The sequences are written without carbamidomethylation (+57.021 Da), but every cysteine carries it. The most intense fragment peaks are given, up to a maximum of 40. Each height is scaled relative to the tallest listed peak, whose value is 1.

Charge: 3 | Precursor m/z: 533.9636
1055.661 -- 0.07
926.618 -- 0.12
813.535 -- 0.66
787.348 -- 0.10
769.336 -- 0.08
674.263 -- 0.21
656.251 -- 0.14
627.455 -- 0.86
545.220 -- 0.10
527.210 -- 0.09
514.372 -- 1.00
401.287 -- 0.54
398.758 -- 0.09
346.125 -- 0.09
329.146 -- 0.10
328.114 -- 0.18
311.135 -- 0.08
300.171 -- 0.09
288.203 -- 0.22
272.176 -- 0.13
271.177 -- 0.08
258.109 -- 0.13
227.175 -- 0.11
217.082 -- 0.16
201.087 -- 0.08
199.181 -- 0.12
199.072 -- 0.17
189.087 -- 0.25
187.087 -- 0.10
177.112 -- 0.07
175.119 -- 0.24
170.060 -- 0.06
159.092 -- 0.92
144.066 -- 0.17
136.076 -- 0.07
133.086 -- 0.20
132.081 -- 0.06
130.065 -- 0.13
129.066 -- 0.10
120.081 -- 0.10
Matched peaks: 175.119 -> y(1), 288.203 -> y(2), 401.287 -> y(3), 514.372 -> y(4), 627.455 -> y(5), 813.535 -> y(6), 926.618 -> y(7), 1055.661 -> y(8), 217.082 -> b(2), 346.125 -> b(3), 545.220 -> b(6), 674.263 -> b(7), 787.348 -> b(8), 271.177 -> y(2)-NH3, 398.758 -> y(6)-NH3^2+, 199.072 -> b(2)-H2O, 328.114 -> b(3)-H2O, 527.210 -> b(6)-H2O, 656.251 -> b(7)-H2O, 769.336 -> b(8)-H2O, 189.087 -> a(2), 129.066 -> internal AG, 199.181 -> internal LL-CO, 201.087 -> internal EA, 227.175 -> internal LL, 258.109 -> internal EAG, 272.176 -> internal IW-CO, 300.171 -> internal IW, 329.146 -> internal EAGA, 159.092 -> immonium W
Putative IDs:
- DTEAGAEIWLLLIR (0.99)
Molecular formula: C73H118N18O22; Theoretical neutral mass: 1598.8668 Da; Precursor mass error: +1.4 ppm; Bond coverage: 10 of 13; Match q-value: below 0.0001; Protein match: Proline--tRNA ligase (proS, Q0K6Q0); Neutral mass: 1598.869 Da

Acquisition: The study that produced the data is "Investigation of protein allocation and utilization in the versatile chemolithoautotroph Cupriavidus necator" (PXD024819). Species of origin: Cupriavidus necator H16. The sample: strain: H16 (DSM 428); genome: GCA_000009285.2; material: whole cells; setting: chemostat steady state; medium: minimal medium, ammonium limitation (fructose carbon source); dilution rate: 0.25 per hour. Digest: trypsin. For these measurements the instrument was Q Exactive HF and fragmentation was done by HCD.